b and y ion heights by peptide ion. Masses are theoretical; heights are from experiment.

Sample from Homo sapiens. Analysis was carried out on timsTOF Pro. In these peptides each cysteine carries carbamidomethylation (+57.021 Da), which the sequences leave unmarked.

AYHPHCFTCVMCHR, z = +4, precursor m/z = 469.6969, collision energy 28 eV
<peaks>
235.113, int 85 b4^2
312.178, int 50 y2
372.167, int 51 b3
472.209, int 23 y3
603.249, int 14 y4
635.751, int 47 y9^2
702.317, int 100 y5
766.309, int 43 b6
862.348, int 49 y6
963.396, int 20 y7
1270.495, int 40 y9
</peaks>

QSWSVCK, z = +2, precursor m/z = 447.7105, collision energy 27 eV
<peaks>
307.143, int 100 y2
406.212, int 65 y3
493.244, int 38 y4
679.323, int 64 y5
766.355, int 43 y6
</peaks>

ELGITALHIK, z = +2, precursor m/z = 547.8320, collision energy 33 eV
<peaks>
243.134, int 3 b2
260.197, int 5 y2
300.155, int 7 b3
397.256, int 29 y3
413.239, int 3 b4
510.340, int 27 y4
514.287, int 4 b5
581.377, int 34 y5
585.324, int 5 b6
682.425, int 100 y6
698.408, int 2 b7
795.509, int 20 y7
835.467, int 5 b8
852.530, int 84 y8
948.551, int 3 b9
965.614, int 5 y9
</peaks>

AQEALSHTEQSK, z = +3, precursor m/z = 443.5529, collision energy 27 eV
<peaks>
362.203, int 57 y3
465.238, int 59 y8^2
491.246, int 67 y4
500.757, int 54 y9^2
565.278, int 100 y10^2
592.294, int 55 y5
729.353, int 46 y6
816.385, int 47 y7
929.469, int 68 y8
</peaks>

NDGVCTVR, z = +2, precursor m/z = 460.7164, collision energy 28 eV
<peaks>
287.099, int 22 b3
375.235, int 32 y3
535.266, int 63 y4
634.334, int 21 y5
691.356, int 100 y6
806.383, int 12 y7
</peaks>